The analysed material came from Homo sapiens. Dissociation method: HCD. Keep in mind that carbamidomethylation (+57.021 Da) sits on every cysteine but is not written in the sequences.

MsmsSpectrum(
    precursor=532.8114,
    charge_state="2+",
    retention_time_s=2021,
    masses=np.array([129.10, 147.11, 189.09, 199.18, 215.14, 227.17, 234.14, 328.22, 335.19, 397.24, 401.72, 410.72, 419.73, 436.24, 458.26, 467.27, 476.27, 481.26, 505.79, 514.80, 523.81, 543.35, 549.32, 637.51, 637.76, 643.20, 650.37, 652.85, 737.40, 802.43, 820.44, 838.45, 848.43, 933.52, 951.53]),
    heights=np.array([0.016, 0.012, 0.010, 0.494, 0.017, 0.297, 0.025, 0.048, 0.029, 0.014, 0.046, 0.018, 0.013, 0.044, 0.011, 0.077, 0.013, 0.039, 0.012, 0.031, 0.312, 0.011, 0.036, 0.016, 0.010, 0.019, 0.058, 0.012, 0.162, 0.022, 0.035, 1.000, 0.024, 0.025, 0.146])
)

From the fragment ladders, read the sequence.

Charge 2+ and m/z 532.8114 put the neutral mass of the precursor at 1063.608 Da.

y ions, from the C-terminus, starting at water plus a proton (19.018):
y1 147.11: +128.09 = K
y2 234.14: +87.03 = S
y3 335.19: +101.05 = T
y4 436.24: +101.05 = T
y5 549.32: +113.08 = L/I
y6 650.37: +101.05 = T
y7 737.40: +87.03 = S
y8 838.45: +101.05 = T
y9 951.53: +113.08 = L/I
Gap between the last y ion and the whole peptide (MH+): 113.09 = L/I

b ladder, read from the N-terminal end, beginning with a proton (1.007):
b2 227.17: +226.16 = a mass that would fit L/I + L/I
b3 328.22: +101.05 = T

The matching sequence is ILTSTLTTSK, which has a calculated mass of 1063.612 Da. Caveat: nothing in these steps tells L from I.

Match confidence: firm
Ions assigned: 129.10 -> y1-H2O+, 147.11 -> y1+, 189.09 -> TS internal, 199.18 -> a2+, 215.14 -> LT internal, 227.17 -> b2+, 234.14 -> y2+, 328.22 -> b3+, 335.19 -> y3+, 397.24 -> b4-H2O+, 410.72 -> y8-H2O++, 419.73 -> y8++, 436.24 -> y4+, 467.27 -> y9-H2O++, 476.27 -> y9++, 523.81 -> precursor-H2O++, 549.32 -> y5+, 650.37 -> y6+, 737.40 -> y7+, 820.44 -> y8-H2O+, 838.45 -> y8+, 933.52 -> y9-H2O+, 951.53 -> y9+